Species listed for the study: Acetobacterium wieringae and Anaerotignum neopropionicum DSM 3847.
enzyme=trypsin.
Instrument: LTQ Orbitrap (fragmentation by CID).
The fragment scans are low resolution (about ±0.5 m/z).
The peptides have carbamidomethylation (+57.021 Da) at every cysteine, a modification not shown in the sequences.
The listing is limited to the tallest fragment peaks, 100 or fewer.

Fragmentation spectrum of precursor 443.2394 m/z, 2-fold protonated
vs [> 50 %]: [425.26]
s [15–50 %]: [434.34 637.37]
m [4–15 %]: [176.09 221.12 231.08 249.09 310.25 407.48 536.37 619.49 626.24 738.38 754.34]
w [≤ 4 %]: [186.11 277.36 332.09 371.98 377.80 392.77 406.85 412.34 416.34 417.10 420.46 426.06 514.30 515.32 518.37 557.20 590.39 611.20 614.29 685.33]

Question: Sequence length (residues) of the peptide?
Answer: Number of residues: 7.

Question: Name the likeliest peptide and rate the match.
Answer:
- FTTEFKL - 99%

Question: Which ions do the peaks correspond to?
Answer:
y4+	536.37
y5+	637.37
y6+	738.38
b2+	249.09
b5+	626.24
b6+	754.34
y4-H2O+	518.37
y5-H2O++	310.25
b2-H2O+	231.08
a2+	221.12
parent-H2O++	434.34

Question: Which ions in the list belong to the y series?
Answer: y4, y5 and y6.

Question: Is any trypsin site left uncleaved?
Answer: After K6; 1 in total.

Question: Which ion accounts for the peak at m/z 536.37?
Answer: Assignment for m/z 536.37: y4+, i.e. the last 4 residues (EFKL), charge 1+.

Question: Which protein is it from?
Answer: LL-diaminopimelate aminotransferase (dapL, A0A1F2PM16, Acetobacterium wieringae), residues 405 to 411.